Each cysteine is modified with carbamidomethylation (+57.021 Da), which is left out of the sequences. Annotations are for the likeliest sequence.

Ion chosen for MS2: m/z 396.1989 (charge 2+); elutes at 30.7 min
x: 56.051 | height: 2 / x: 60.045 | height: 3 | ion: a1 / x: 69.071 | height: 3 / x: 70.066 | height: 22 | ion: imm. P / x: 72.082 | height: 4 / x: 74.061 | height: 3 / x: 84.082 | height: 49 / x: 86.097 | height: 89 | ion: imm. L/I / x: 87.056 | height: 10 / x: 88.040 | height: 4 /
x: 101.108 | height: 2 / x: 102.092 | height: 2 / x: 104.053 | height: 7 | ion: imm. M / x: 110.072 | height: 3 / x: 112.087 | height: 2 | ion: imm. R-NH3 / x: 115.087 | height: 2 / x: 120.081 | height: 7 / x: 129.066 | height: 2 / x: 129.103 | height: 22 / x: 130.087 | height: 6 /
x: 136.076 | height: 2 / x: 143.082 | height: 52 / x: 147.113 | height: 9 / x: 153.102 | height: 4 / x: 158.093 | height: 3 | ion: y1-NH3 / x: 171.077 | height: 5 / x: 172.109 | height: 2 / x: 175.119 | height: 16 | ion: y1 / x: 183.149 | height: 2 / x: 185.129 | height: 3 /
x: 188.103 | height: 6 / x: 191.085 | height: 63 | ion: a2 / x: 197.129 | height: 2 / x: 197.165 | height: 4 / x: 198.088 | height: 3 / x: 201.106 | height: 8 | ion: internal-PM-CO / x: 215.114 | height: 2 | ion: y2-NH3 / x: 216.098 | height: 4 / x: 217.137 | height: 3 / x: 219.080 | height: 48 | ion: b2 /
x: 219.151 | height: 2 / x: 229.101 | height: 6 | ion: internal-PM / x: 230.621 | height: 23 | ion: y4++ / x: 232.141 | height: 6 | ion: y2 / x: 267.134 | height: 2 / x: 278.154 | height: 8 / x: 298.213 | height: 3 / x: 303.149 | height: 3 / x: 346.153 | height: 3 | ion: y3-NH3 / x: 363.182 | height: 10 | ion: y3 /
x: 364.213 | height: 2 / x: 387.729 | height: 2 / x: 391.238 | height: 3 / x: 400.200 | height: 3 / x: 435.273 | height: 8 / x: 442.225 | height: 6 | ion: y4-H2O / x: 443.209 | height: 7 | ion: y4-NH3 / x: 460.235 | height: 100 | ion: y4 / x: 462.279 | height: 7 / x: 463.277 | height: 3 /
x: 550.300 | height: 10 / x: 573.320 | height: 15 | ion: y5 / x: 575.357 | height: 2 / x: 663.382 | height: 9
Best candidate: SMIPMGR (confidence 99%)
Modifications: none
Chemical formula: C32H58N10O9S2
Precursor error: +0.4 ppm
Explained intensity: 61%
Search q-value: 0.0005
Protein: Mannitol dehydrogenase (FUG_LOCUS170439, Q86ZP3)
Location: 224-230
Observed mass: 790.383 Da
Order not shown by the fragments: S1-M2

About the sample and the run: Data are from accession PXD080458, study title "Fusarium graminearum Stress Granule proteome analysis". Organism: Fusarium graminearum. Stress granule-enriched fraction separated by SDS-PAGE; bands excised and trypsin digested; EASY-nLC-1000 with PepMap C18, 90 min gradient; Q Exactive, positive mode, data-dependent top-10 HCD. Conditions of this sample: extract: stress granule-enriched fraction. The proteins were cleaved with trypsin. Measurements were performed with Q Exactive as the instrument.